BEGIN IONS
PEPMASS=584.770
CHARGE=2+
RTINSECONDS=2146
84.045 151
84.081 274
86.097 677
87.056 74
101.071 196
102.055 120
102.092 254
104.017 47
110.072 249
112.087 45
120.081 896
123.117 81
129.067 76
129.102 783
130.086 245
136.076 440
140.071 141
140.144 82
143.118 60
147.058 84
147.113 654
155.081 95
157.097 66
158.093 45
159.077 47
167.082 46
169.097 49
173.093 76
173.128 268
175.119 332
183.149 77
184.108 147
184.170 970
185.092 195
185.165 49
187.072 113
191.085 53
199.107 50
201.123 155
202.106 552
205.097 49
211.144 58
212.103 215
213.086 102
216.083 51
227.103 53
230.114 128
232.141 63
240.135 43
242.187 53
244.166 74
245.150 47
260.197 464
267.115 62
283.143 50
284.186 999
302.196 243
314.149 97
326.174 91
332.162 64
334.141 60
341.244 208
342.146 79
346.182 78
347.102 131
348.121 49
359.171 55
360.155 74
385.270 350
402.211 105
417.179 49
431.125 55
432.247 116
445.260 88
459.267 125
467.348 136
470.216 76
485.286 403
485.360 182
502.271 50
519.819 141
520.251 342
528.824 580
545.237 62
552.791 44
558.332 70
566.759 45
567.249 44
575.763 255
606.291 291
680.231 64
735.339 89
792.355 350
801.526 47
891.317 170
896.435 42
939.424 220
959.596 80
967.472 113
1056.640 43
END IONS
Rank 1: QTFGEC(+71.04)GDIK (highly likely)
Matched intensity: 39%
Backbone bonds with an ion: 7 of 9
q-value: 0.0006
From protein: Protein for assembly of pre-ribosomal particles containing 18S rRNA (Esi_0145_0036, D8LF99)
Position in protein: 394-403
Protein's organism: Ectocarpus siliculosus
Neutral mass: 1167.525 Da
Order taken from the database: Q1-T2, G7-D8
Fragment ions: 84.045 imm E-H2O, 84.081 imm K-NH3, 86.097 imm L/I, 101.071 a1, 102.055 imm E, 120.081 imm F, 129.102 y1-H2O, 130.086 y1-NH3, 147.113 y1, 212.103 b2-H2O, 213.086 b2-NH3, 230.114 b2, 242.187 y2-H2O, 260.197 y2, 334.141 int FGE, 347.102 int C(+71.04)GD, 359.171 b3-H2O, 360.155 b3-NH3, 417.179 b4-NH3, 432.247 y4, 470.216 y8++, 545.237 b5-H2O, 575.763 precursor-H2O++, 606.291 y5, 735.339 y6, 792.355 y7, 939.424 y8

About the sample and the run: Species of origin: Ectocarpus siliculosus. Sample conditions: strain: Ec32; material: histones from isolated nuclei; extract: acid-extracted histones, SDS-PAGE gel band, protease digest. The digest was prepared with trypsin. MS2 spectra: HCD, acquired on Q Exactive HF-X.